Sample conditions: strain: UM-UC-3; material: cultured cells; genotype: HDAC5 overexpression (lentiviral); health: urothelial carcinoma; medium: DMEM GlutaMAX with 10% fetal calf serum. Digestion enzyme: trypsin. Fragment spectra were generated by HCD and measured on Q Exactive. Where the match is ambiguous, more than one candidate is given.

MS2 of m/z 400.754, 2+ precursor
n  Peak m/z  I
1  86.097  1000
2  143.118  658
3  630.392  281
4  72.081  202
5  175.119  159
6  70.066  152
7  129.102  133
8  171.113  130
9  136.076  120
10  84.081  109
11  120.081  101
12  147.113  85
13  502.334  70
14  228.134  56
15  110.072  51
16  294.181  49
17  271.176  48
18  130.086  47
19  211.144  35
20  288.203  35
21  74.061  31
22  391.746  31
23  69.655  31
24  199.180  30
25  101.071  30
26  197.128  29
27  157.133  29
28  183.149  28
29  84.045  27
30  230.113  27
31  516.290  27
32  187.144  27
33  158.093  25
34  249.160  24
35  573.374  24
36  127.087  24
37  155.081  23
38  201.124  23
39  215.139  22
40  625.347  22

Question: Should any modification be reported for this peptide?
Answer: None to report.

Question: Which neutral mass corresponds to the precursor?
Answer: Neutral mass = 2 × (m/z − 1.00728) = 799.493 Da.

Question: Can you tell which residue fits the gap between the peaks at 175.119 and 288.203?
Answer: Taking the difference yields 113.084, in agreement with leucine or isoleucine (L/I), residue mass 113.084.

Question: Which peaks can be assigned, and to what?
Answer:
175.119	y1
288.203	y2
502.334	y4
573.374	y5
630.392	y6
171.113	b2
228.134	b3
158.093	y1-NH3
271.176	y2-NH3
143.118	a2
391.746	precursor-H2O 2+
187.144	int. TL-CO
197.128	int. TL-H2O
215.139	int. TL
230.113	int. GAT
74.061	T immonium
86.097	L/I immonium

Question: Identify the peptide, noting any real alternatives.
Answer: GLGATLLR (near certain, 99%)

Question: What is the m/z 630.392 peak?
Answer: The signal at m/z 630.392 corresponds to y6, namely the last 6 residues (GATLLR), charge 1+.

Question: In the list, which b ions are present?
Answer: b2 and b3.

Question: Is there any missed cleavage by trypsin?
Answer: Count: 0.